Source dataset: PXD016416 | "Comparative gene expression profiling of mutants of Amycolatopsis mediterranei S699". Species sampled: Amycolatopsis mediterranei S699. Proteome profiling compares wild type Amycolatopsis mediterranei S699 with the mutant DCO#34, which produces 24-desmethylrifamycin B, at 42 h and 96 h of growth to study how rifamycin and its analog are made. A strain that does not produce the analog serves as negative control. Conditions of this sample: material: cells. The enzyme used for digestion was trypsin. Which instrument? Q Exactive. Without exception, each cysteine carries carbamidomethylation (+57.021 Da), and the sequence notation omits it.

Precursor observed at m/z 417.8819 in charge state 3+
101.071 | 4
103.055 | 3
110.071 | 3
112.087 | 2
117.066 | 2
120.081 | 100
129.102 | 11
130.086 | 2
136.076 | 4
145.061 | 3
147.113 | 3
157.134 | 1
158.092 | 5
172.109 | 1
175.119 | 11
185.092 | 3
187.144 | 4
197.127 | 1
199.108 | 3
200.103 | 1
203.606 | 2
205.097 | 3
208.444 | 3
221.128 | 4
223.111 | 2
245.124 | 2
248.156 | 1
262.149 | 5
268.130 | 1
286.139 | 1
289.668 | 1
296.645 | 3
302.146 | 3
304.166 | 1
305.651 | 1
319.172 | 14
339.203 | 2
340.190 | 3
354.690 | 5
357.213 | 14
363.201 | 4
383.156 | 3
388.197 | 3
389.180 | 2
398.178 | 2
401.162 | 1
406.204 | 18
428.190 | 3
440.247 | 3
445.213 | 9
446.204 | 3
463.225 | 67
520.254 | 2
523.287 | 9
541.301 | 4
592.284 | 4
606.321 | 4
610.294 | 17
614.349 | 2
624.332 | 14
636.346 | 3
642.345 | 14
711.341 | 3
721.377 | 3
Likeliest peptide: KLDPSTFGSGSR, 99%
Modifications: none
Monoisotopic mass: 1250.6255 Da
Mass error: -1.3 ppm
Intensity explained: 80%
Bonds covered: 8 of 11
Source protein: Cell division protein FtsZ (ftsZ, A0A9R0NVP3)
Residues: 321-332
Taxon: Amycolatopsis mediterranei
Annotated peaks: Imm-R-NH3 112.087, internal GS-CO 117.066, Imm-F 120.081, internal GS 145.061, y1-NH3 158.092, y1 175.119, internal PS 185.092, y4(2+) 203.606, internal FG 205.097, y5-H2O(2+) 223.111, y2-NH3 245.124, y2 262.149, internal PST-H2O 268.130, internal PST 286.139, y6-H2O(2+) 296.645, y3-NH3 302.146, y6(2+) 305.651, y3 319.172, b3-H2O 339.203, b3-NH3 340.190, b3 357.213, y4-H2O 388.197, y4-NH3 389.180, y4 406.204, y5-H2O 445.213, y5 463.225, b5-H2O 523.287, b5 541.301, y6-H2O 592.284, y6 610.294, a6 614.349, b6-H2O 624.332, b6 642.345, y7 711.341